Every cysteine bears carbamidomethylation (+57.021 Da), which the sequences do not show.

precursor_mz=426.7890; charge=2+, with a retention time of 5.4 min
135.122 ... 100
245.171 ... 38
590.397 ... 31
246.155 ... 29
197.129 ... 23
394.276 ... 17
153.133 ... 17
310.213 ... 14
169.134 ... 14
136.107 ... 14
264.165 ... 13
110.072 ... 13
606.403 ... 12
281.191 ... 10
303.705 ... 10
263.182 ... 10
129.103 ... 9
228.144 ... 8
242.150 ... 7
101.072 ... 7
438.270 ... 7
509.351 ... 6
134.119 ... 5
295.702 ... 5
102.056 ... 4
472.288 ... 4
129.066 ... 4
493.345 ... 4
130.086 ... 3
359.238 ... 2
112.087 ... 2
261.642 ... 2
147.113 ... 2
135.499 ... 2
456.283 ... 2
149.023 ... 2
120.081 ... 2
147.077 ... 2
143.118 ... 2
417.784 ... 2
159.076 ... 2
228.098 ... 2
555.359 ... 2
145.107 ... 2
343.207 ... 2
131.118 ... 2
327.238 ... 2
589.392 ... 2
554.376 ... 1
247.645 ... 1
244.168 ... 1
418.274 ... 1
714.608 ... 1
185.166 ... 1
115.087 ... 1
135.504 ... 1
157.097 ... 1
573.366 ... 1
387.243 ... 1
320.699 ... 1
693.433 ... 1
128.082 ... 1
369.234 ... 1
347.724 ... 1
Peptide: QK[Label:13C(6)]PVLQK[Label:13C(6)]
Estimated confidence: firm
Lower-ranked matches: none
PTMs: a heavy SILAC label on K2 and a heavy SILAC label on K7
Formula: C26[13C]12H69N11O10
Theoretical neutral mass: 851.5631 Da
Precursor mass error: +0.4 ppm
Intensity explained: 75%
Protein: 2-oxoglutarate dehydrogenase complex component E1 (Ogdh, Q60597)
Location: 533-539
Protein's organism: Mus musculus
Order not shown by the fragments: Q1-K2
Interpreted peaks: y1-H2O (135.122), b2-H2O (245.171), y5 (590.397), b2-NH3 (246.155), int. PV (197.129), y3 (394.276), y1 (153.133), int. PVL (310.213), int. PV-CO (169.134), y1-NH3 (136.107), y2-NH3 (264.165), y2 (281.191), b2 (263.182), int. LQ (242.150), a1 (101.072), int. PVLQ (438.270), y5++ (295.702), y4 (493.345), parent-H2O++ (417.784), b5-NH3 (555.359), b3-NH3 (343.207), b5-H2O (554.376), parent-NH3++ (418.274), y5-NH3 (573.366)

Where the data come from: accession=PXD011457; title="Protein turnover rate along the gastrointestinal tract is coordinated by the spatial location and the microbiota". Organism(s): Mus musculus. The study measures protein turnover and expression of intestinal epithelial cell proteins in mice by in vivo stable isotope labelling over time. Five intestinal segments are compared, and germ-free mice are compared with conventionally raised mice. Experimental condition: treatment: germ-free. Proteolysis: trypsin. Tandem mass spectra were obtained by HCD.